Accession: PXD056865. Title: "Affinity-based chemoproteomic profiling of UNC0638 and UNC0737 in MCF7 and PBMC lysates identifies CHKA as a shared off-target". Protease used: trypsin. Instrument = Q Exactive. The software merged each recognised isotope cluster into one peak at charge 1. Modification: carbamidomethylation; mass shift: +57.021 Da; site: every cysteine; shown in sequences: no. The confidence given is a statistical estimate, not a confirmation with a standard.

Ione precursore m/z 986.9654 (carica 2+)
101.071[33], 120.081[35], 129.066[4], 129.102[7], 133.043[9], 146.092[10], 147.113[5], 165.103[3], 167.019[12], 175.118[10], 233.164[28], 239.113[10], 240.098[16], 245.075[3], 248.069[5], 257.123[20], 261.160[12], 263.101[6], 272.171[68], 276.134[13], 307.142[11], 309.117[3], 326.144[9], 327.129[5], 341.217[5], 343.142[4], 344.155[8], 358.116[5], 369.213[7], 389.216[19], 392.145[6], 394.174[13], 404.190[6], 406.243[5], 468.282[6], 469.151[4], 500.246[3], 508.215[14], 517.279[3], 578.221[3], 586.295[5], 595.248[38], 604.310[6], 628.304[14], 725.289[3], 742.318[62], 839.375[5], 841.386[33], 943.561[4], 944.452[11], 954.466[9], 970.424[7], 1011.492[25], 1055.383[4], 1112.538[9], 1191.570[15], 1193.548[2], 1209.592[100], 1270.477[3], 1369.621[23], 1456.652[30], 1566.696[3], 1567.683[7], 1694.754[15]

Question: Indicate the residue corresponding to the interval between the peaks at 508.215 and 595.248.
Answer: Gap 87.033: serine (S), residue mass 87.032.

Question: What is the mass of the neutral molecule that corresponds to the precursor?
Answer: Applying (m/z − 1.00728) × 2 yields 1971.916 Da.

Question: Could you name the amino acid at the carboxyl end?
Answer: Lysine (K).

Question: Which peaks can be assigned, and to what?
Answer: 101.07 -> Imm-Q, 120.08 -> Imm-F, 129.10 -> y1-18, 133.04 -> Imm-C(cam), 147.11 -> y1, 233.16 -> a2, 248.07 -> SC internal, 257.12 -> QQ internal, 261.16 -> b2, 276.13 -> FQ internal, 307.14 -> y2, 326.14 -> QQS-18 internal, 344.16 -> QQS internal, 369.21 -> PTGL internal, 389.22 -> b3, 394.17 -> y3, 404.19 -> FQQ internal, 468.28 -> PTGLV internal, 500.25 -> b4-17, 508.22 -> y4, 517.28 -> b4, 578.22 -> y5-17, 586.30 -> b5-18, 595.25 -> y5, 604.31 -> b5, 725.29 -> y6-17, 742.32 -> y6, 841.39 -> y7, 954.47 -> y8, 1011.49 -> y9, 1112.54 -> y10, 1191.57 -> y11-18, 1209.59 -> y11, 1369.62 -> y12, 1456.65 -> y13, 1566.70 -> y14-18, 1567.68 -> y14-17, 1694.75 -> y15-18

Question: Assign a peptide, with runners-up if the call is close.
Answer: LFQQSCPTGLVFSNSCK
Match confidence: 99%

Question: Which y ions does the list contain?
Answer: y1, y2, y3, y4, y5, y6, y7, y8, y9, y10, y11, y12 and y13.

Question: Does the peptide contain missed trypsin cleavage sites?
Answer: No.

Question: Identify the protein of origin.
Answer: Chitotriosidase-1 (CHIT1, Q13231), residues 445 to 461.

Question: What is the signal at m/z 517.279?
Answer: m/z 517.279, ion b4, the first 4 residues (LFQQ), charge 1+.